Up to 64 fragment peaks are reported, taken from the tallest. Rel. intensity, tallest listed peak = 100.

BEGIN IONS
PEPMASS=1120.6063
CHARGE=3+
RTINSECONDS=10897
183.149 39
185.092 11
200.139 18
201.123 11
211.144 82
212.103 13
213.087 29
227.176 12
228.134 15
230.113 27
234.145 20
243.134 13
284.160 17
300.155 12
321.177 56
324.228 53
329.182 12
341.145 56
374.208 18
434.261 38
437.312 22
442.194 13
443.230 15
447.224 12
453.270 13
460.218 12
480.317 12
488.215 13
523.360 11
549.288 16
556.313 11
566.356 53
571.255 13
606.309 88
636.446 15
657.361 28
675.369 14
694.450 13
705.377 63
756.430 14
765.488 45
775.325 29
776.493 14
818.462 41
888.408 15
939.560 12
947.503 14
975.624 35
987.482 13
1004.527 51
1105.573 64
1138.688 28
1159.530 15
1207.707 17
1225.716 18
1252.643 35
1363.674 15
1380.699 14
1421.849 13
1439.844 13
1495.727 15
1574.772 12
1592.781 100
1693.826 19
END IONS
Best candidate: AKPLILEPIYSLTVQTPDQFTGEIVGDISSK
Match confidence: high
Error: +1.7 ppm | Source protein: Elongation factor G (fusA-2, Q8KG26) | Protein positions: 594-624 | Neutral mass: 3358.797 Da
Annotated peaks: 1592.781: y15; 606.309: y6; 211.144: internal PL; 1105.573: y11; 705.377: y7; 321.177: y3; 341.145: internal PDQ; 566.356: internal PLILE; 324.228: internal PLI; 1004.527: y10; 765.488: b7; 818.462: y8; 183.149: internal PL-CO; 434.261: y4; 975.624: b9; 1252.643: y12; 213.087: internal PD; 1138.688: b10; 230.113: internal QT; 437.312: internal PLIL; 234.145: y2; 1693.826: y16; 1225.716: b11; 200.139: b2; 374.208: internal PIY; 1207.707: b11-H2O; 549.288: y5; 228.134: internal VQ; 1495.727: y14; 636.446: b6; 1363.674: y13-NH3; 675.369: internal PIYSLT; 1380.699: y13; 947.503: y9; 453.270: internal ILEP; 442.194: internal QTPD; 243.134: internal LE; 1421.849: b13-H2O; 212.103: internal QT-H2O; 1439.844: b13; 488.215: internal PDQF; 329.182: internal TVQ; 300.155: internal GEI; 227.176: internal LI; 1574.772: y15-H2O; 201.123: internal SL; 185.092: internal PD-CO; 523.360: b5

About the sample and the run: Species of origin: Chlorobaculum tepidum TLS. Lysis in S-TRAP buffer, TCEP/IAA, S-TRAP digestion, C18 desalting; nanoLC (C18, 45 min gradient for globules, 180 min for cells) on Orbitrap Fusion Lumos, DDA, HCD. Recorded for this sample: material: whole cell lysate; time: 40 hours post incubation. Protein digestion was performed with trypsin. Fragmentation type: HCD.